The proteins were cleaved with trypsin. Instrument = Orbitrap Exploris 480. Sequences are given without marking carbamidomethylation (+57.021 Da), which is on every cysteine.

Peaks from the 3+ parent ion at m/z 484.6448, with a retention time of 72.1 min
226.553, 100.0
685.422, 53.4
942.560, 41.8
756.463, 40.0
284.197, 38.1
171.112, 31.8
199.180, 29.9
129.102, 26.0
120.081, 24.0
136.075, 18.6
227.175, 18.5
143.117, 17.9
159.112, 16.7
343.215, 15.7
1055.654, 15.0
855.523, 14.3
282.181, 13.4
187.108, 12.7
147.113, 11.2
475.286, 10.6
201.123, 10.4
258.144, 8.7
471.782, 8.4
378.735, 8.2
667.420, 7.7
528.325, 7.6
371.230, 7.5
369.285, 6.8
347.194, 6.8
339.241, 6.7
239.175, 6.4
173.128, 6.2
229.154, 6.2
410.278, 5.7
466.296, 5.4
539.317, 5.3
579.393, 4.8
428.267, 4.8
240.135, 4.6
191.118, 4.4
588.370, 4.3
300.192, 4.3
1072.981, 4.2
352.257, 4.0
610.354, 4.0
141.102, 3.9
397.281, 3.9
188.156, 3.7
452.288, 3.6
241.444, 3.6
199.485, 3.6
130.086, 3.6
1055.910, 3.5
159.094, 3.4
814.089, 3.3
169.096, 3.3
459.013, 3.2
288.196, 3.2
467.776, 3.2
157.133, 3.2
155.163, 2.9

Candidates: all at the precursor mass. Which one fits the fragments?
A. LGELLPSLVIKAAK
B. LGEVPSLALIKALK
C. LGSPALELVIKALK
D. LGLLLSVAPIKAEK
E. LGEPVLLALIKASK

Candidate D: LGLLLSVAPIKAEK. How many b and y ions match? 2 for A, 2 for B, 4 for C, 17 for D and 2 for E.

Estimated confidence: secure, 99%
Labelled peaks: 147.113 = y1 | 347.194 = y3 | 475.286 = y4 | 588.370 = y5 | 685.422 = y6 | 343.215 = y6(2+) | 756.463 = y7 | 378.735 = y7(2+) | 855.523 = y8 | 428.267 = y8(2+) | 942.560 = y9 | 471.782 = y9(2+) | 1055.654 = y10 | 528.325 = y10(2+) | 171.112 = b2 | 284.197 = b3 | 397.281 = b4 | 129.102 = y1-18 | 130.086 = y1-17 | 258.144 = y2-18 | 667.420 = y6-18 | 143.117 = a2 | 369.285 = a4 | 141.102 = int AP-28 | 159.112 = int SV-28 | 169.096 = int AP | 173.128 = int LS-28 | 187.108 = int SV | 199.180 = int LL-28 | 201.123 = int LS | 227.175 = int LL | 282.181 = int API | 300.192 = int LSV | 339.241 = int PIK | 371.230 = int LSVA | 410.278 = int APIK | 539.317 = int PIKAE